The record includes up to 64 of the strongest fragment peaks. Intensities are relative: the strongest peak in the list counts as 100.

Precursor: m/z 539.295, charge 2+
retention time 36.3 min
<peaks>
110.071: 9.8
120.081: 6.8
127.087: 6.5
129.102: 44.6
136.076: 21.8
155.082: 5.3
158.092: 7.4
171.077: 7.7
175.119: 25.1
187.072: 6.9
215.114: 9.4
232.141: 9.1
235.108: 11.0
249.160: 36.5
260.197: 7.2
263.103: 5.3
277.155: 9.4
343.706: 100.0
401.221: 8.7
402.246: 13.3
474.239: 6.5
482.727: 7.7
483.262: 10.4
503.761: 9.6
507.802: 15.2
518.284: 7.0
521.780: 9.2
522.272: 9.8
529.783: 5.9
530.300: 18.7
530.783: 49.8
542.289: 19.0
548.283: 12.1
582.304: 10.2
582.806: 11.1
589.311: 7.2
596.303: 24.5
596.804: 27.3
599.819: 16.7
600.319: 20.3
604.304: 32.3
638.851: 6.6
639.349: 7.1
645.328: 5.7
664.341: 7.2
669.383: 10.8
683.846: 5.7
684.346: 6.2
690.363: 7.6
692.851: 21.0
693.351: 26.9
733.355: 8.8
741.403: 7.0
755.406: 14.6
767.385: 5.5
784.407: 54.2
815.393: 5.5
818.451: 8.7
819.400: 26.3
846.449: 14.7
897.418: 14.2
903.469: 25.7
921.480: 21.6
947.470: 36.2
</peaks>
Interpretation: LYDRQGIGR, secure, 99%
Elemental formula: C46H76N16O14 | Calculated mass: 1076.5727 Da | Cleavages seen: 6 of 8 | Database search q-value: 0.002 | Protein's organism: Homo sapiens
Peak assignments:
y1	175.12
y2	232.14
y4	402.25
y5	530.30
y6^2	343.71
y7^2	401.22
b2	277.16
b4	548.28
b7	846.45
b8	903.47
y1-NH3	158.09
y2-NH3	215.11
y6-NH3	669.38
y7-NH3	784.41
y8-NH3	947.47
y8-NH3^2	474.24
a2	249.16
a7	818.45
parent-NH3^2	530.78
Imm-Y	136.08

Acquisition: Taxonomy: Homo sapiens. Recorded for this sample: extract: HLA-I bound peptides (immunoprecipitation). Digestion protocol: none (no protease). Mass spectrometer Orbitrap Fusion Lumos, fragmentation HCD.